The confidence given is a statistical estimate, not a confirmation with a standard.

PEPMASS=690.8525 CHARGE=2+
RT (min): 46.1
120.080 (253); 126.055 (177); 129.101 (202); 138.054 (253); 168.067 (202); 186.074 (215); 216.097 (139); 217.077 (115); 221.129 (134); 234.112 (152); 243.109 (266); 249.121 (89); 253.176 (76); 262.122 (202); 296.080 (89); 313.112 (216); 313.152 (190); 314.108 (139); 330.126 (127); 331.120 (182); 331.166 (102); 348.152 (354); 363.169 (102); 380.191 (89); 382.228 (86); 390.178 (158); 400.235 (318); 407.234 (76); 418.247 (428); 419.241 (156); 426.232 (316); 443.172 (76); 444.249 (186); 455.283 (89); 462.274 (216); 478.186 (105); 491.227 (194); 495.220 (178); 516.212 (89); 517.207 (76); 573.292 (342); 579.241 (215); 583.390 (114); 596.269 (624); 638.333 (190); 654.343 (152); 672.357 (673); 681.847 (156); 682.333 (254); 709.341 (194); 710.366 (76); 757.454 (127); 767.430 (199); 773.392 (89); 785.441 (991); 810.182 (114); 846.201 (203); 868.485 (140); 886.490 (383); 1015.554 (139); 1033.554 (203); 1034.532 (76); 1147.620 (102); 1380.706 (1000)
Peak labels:
| m/z | ion |
|---|---|
| 234.112 | y2 |
| 348.152 | y3 |
| 495.220 | y4 |
| 596.269 | y5 |
| 709.341 | y6 |
| 331.166 | b3 |
| 444.249 | b4 |
| 573.292 | b5 |
| 672.357 | b6 |
| 785.441 | b7 |
| 886.490 | b8 |
| 1033.554 | b9 |
| 1147.620 | b10 |
| 638.333 | b11^2+ |
| 216.097 | y2-H2O |
| 331.120 | y3-NH3 |
| 478.186 | y4-NH3 |
| 579.241 | y5-NH3 |
| 313.152 | b3-H2O |
| 426.232 | b4-H2O |
| 654.343 | b6-H2O |
| 767.430 | b7-H2O |
| 868.485 | b8-H2O |
| 1015.554 | b9-H2O |
| 681.847 | parent-H2O^2+ |
| 682.333 | parent-NH3^2+ |
| 1380.706 | parent |
| 243.109 | int. NQ |
| 363.169 | int. TFN |
| 390.178 | int. FNQ |
| 491.227 | int. TFNQ |
| 120.080 | imm(F) |
Proposed peptide: DSKLEVITFNQS (confidence 99%)
Elemental formula: C60H97N15O22; Calculated monoisotopic mass: 1379.6933 Da; Precursor mass error: -2.0 ppm; Matched intensity: 65%; Cleavages seen: 9 of 11

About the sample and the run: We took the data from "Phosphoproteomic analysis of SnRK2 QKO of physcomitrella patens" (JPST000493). Experimental condition: organism: Physcomitrella patens. Proteins were proteolysed with trypsin. Spectra were acquired on TripleTOF 5600.